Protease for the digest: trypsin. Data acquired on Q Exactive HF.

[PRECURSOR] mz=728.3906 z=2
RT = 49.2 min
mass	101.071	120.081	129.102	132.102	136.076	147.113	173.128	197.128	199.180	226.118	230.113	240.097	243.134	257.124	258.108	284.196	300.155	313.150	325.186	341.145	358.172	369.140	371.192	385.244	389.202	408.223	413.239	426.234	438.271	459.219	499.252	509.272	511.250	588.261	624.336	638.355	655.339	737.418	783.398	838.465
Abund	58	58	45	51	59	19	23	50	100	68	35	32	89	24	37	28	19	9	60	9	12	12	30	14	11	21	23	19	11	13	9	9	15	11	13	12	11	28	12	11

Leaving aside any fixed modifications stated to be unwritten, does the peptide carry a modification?
None.

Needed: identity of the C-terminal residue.
Leucine or isoleucine, symbol L/I.

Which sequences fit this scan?
LIGEPQVTTQQEI
Conf.: 0.99

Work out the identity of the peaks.
199.18 (a2+), 243.13 (y2-H2O+), 325.19 (internal PQV), 101.07 (Imm-Q), 132.10 (y1+), 371.19 (y3-H2O+), 737.42 (b7+), 284.20 (b3+), 413.24 (b4+), 300.16 (internal IGE), 426.23 (internal PQVT), 385.24 (a4+), 459.22 (internal TTQQ), 358.17 (internal TQQ), 638.36 (b6+), 655.34 (internal PQVTTQ), 838.47 (b8+), 389.20 (y3+), 499.25 (y4-H2O+)

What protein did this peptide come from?
Short palate, lung and nasal epithelium carcinoma-associated protein 2A (SPLUNC2A, P79124), residues 227 to 239 (not unique: other genes encoding it, 2).

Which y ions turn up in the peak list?
y1 and y3.